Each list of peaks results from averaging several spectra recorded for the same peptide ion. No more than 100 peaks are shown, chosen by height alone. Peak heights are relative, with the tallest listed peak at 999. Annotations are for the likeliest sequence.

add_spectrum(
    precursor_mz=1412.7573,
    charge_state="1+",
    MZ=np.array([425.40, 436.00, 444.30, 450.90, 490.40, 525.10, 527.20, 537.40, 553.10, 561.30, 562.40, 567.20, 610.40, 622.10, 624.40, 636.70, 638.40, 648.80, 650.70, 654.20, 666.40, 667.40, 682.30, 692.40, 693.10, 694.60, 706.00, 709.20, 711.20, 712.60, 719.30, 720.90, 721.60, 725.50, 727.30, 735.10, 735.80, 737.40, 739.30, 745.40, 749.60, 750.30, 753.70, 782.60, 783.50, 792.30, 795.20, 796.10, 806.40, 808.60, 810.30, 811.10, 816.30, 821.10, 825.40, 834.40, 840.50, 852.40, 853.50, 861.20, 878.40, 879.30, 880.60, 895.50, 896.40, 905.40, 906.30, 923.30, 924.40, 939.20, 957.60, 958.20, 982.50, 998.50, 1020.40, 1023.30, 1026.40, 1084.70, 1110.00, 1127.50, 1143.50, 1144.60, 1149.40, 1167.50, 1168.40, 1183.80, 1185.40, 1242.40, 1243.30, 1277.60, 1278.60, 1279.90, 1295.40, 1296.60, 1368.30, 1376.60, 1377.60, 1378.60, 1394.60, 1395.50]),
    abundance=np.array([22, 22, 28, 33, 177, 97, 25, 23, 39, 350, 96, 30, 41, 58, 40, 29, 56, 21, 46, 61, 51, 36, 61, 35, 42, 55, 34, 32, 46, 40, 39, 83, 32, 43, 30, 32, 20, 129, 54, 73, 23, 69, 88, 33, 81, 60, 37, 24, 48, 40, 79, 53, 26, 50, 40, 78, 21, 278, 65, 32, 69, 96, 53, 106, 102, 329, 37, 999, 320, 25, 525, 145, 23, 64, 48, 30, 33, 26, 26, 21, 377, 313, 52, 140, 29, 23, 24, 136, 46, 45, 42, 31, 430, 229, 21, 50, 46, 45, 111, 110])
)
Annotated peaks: 561.30 y5+ | 957.60 y9+ | 1143.50 y10+ +W | 1242.40 y11+ +V | 852.40 b8+ | 923.30 b9+ +A | 1167.50 b11+ +PF | 1295.40 b12+ +Q | 905.40 b9-H2O+ | 895.50 a9+ | 1394.60 p-H2O+ | 562.40 y5+ 13C | 853.50 b8+ 13C | 906.30 b9-H2O+ 13C | 924.40 b9+ 13C | 1144.60 y10+ 13C | 1168.40 b11+ 13C | 1243.30 y11+ 13C | 1296.60 b12+ 13C
Best match: GIVWPDAIAPFQV
Estimated confidence: 0.99
Mods: none | Elemental formula: C69H101N15O17 | Calculated mass: 1411.7500 Da

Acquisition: The biological source of the sample is Escherichia coli. MS2 fragmentation method: CID. Low-resolution MS/MS; allow 0.5 m/z on fragment masses.